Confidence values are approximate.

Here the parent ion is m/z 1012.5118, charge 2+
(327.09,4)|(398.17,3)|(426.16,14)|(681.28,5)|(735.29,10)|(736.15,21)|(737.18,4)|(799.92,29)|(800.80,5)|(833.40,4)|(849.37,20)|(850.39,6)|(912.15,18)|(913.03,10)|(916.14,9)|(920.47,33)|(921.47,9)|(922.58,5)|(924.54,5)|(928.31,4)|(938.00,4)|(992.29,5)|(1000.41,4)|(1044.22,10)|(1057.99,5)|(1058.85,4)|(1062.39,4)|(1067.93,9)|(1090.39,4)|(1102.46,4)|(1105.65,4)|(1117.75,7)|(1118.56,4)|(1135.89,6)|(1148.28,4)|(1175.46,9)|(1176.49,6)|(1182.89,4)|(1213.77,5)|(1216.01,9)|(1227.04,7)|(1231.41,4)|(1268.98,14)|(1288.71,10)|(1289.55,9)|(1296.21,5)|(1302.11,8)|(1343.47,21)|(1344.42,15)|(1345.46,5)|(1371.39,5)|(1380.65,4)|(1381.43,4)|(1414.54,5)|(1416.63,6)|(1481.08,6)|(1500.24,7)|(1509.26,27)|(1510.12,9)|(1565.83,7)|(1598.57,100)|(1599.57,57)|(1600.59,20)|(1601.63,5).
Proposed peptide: AAIAVPSAPYDITCLESFR
Chance of being right: 50%
Alternatives: none in contention
Neutral mass: 2023.009 Da
Fragment matches: 327.09 b4+, 398.17 a5+, 426.16 b5+, 681.28 b8+, 736.15 y6-H2O+, 799.92 y14++, 849.37 y15++, 1343.47 y11+, 1344.42 y11+ isotope, 1414.54 y12+, 1598.57 y14+, 1599.57 y14+ isotope

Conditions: The proteins had been digested by trypsin. Fragment ions were generated by CID. Fragments were measured at unit resolution, so match them within 0.5 m/z.